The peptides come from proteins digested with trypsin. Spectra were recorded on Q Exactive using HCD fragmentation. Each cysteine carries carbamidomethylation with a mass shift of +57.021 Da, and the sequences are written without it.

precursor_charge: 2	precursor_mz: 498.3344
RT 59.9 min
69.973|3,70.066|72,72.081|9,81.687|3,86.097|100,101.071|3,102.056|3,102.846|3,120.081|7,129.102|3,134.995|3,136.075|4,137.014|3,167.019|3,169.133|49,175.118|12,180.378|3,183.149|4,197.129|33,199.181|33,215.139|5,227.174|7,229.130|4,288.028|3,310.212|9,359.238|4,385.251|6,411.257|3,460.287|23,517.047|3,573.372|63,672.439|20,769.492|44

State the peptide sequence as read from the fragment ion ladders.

The uncharged mass of the precursor at m/z 498.3344 (2+) is 994.654 Da.

y fragments, read from the C-terminus, starting with one water and one proton (19.018):
y1 175.118: +156.100 = R
y3 359.238: +184.120 = a mass that would fit A + L/I
y4 460.287: +101.049 = T
y5 573.372: +113.085 = L/I
y6 672.439: +99.067 = V
y7 769.492: +97.053 = P
From: last y ion; to: whole peptide (MH+); difference: 226.17 = a gap consistent with L/I + L/I

Sequence with mass gaps: [gap 226.17]PVLT[gap 184.120]R. Read L as L or I.

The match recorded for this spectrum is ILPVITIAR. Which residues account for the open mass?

IL accounts for the 226.17 gap (calc. 226.168).
IA accounts for the 184.120 gap (calc. 184.121).
The peptide's calculated mass is 994.654 Da.

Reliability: 99%
Marked peaks:
* 175.118 = y1
* 359.238 = y3
* 460.287 = y4
* 573.372 = y5
* 672.439 = y6
* 769.492 = y7
* 385.251 = y7 2+
* 227.174 = b2
* 229.130 = y2-NH3
* 199.181 = a2
* 169.133 = int PV-CO
* 197.129 = int PV
* 215.139 = int IT
* 310.212 = int LPV
* 411.257 = int PVIT
* 70.066 = immonium P
* 72.081 = immonium V
* 86.097 = immonium L/I